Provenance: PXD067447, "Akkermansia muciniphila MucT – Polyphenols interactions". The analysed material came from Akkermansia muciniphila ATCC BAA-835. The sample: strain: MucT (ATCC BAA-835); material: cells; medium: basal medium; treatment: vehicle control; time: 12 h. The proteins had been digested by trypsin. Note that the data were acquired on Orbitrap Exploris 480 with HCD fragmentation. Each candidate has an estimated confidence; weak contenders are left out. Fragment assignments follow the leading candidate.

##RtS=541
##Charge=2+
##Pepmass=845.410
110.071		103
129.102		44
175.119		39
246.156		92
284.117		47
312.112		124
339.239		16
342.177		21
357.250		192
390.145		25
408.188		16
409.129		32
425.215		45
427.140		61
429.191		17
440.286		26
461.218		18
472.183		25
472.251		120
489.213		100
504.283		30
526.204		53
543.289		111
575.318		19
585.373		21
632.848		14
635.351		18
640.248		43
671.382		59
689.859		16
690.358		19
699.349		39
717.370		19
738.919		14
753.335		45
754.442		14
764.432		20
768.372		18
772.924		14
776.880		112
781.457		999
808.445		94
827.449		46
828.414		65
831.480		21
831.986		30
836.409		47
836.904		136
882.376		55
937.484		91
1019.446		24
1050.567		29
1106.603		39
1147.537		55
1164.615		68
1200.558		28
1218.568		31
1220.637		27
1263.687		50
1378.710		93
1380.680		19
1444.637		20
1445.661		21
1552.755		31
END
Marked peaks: 175.12 y1 +R | 246.16 y2 +A | 472.25 y4 +PE | 543.29 y5 +A | 671.38 y6 +K | 808.45 y7 +H | 937.48 y8 +E | 1050.57 y9 +I | 1164.62 y10 +N | 1263.69 y11 +V | 1378.71 y12 +D | 689.86 y12++ | 1552.76 y13 +C(pam) | 776.88 y13++ | 312.11 b2 +HC(pam) | 427.14 b3 +D | 526.20 b4 +V | 640.25 b5 +N | 753.34 b6 +I | 882.38 b7 +E | 1019.45 b8 +H | 1147.54 b9 +K | 1218.57 b10 +A | 768.37 y13-NH3++ | 409.13 b3-H2O | 1200.56 b10-H2O | 284.12 a2 | 836.41 precursor-H2O++ | 836.90 precursor-NH3++ | 110.07 immonium H | 690.36 y12++ 13C
Peptide: HC(pam)DVNIEHKAPEAR (90%)
Modifications: propionamide on C2; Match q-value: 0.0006; Protein's organism: Akkermansia muciniphila; Observed mass: 1688.805 Da